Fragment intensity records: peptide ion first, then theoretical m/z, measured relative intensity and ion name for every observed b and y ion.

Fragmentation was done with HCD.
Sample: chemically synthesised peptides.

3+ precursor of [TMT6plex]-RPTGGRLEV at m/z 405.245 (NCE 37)
```text
118.086;44.7 = y1+
193.639;38.3 = b1++
321.200;6.4 = b4++
349.711;23.4 = b5++
386.271;6.4 = b1+
427.762;6.4 = b6++
573.336;19.2 = y5+
630.357;100.0 = y6+
698.415;6.4 = b5+
731.405;38.3 = y7+
828.457;42.6 = y8+
```

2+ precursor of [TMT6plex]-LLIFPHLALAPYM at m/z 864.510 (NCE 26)
```text
313.122;5.7 = y2+
343.254;4.5 = b1+
410.174;71.6 = y3+
456.338;4.5 = b2+
475.805;30.7 = b6++
481.212;18.2 = y4+
532.347;34.1 = b7++
567.865;85.2 = b8++
569.422;15.9 = b3+
624.408;86.4 = b9++
659.926;100.0 = b10++
708.452;4.5 = b11++
716.491;22.7 = b4+
789.984;9.1 = b12++
950.602;4.5 = b6+
1063.687;4.5 = b7+
1134.724;4.5 = b8+
1247.808;6.8 = b9+
1318.845;17.0 = b10+
```

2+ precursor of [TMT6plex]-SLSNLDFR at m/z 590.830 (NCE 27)
```text
175.119;4.0 = y1+
317.202;2.0 = b1+
322.187;100.0 = y2+
430.286;2.0 = b2+
517.318;1.0 = b3+
631.361;3.0 = b4+
744.445;2.0 = b5+
859.472;46.0 = b6+
1006.541;1.0 = b7+
```